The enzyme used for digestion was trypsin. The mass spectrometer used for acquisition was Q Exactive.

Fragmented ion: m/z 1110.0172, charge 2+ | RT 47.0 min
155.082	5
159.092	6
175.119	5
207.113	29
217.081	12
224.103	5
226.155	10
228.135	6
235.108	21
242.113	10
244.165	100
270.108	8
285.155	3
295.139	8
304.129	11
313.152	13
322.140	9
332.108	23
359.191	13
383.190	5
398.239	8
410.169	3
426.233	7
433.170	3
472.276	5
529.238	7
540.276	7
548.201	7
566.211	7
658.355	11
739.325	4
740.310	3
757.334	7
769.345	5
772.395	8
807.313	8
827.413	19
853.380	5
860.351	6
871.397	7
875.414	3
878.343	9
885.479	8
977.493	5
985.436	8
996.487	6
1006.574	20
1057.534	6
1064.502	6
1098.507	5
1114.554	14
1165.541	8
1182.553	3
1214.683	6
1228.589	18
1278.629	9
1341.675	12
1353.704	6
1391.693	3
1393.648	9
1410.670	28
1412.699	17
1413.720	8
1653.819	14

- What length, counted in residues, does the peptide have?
  The peptide is 21 residues long.

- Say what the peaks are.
  - y2, 244.165
- y3, 359.191
- y4, 472.276
- y5, 658.355
- y6, 772.395
- y7, 885.479
- y9, 1057.534
- y10, 1114.554
- y11, 1228.589
- y12, 1341.675
- y13, 1412.699
- y16, 1653.819
- y16(2+), 827.413
- b2, 235.108
- b3, 322.140
- b5, 566.211
- b8, 807.313
- b9, 878.343
- y2-H2O, 226.155
- b3-H2O, 304.129
- b4-H2O, 433.170
- b5-H2O, 548.201
- b9-H2O, 860.351
- a2, 207.113
- int PG, 155.082
- int SE, 217.081
- int PGS-H2O, 224.103
- int LN, 228.135
- int PGS, 242.113
- int DPG, 270.108
- int LNG, 285.155
- int PGSA, 313.152
- int SED, 332.108
- int PGSAL, 426.233
- int DLNW, 529.238
- int PGSALN, 540.276
- Imm-W, 159.092

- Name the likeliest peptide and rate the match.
  SFSEDPGSALNGGDLNWIDPK
Estimated confidence: 0.99
Not ruled out: none found

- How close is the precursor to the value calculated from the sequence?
  We calculate m/z 1110.0162, so the error is +0.9 ppm.

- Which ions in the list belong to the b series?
  b2, b3, b5, b8 and b9.